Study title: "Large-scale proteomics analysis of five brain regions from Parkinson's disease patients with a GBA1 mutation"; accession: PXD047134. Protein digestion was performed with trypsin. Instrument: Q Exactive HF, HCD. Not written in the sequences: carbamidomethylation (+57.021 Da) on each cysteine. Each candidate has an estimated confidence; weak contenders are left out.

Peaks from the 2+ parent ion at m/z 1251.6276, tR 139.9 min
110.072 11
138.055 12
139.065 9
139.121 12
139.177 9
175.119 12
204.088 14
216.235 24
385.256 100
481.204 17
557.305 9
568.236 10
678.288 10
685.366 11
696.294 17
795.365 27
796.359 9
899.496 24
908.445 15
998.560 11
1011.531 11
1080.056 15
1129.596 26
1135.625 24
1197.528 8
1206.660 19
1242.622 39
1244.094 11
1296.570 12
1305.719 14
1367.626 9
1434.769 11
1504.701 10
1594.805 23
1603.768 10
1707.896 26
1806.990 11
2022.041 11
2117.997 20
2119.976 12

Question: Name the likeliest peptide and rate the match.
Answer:
1) EDVHSQVICEVAHVTLQGDPLR, probability 0.99

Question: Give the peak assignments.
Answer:
- 110.072: imm. H
- 175.119: y(1)
- 385.256: y(3)
- 481.204: b(4)
- 557.305: y(5)
- 568.236: b(5)
- 678.288: b(6)-H2O
- 685.366: y(6)
- 696.294: b(6)
- 795.365: b(7)
- 899.496: y(8)
- 908.445: b(8)
- 998.560: y(9)
- 1011.531: y(18)^2
- 1080.056: y(19)^2
- 1129.596: y(20)^2
- 1135.625: y(10)
- 1197.528: b(10)
- 1206.660: y(11)
- 1242.622: parent-H2O^2
- 1305.719: y(12)
- 1367.626: b(12)
- 1434.769: y(13)
- 1504.701: b(13)
- 1594.805: y(14)
- 1603.768: b(14)
- 1707.896: y(15)
- 2022.041: y(18)
- 2117.997: b(19)

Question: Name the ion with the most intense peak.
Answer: mz=385.256; ion=y(3); description=the last 3 residues (PLR), charge 1+

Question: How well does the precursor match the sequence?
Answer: Error +2.9 ppm vs. calculated m/z 1251.6239.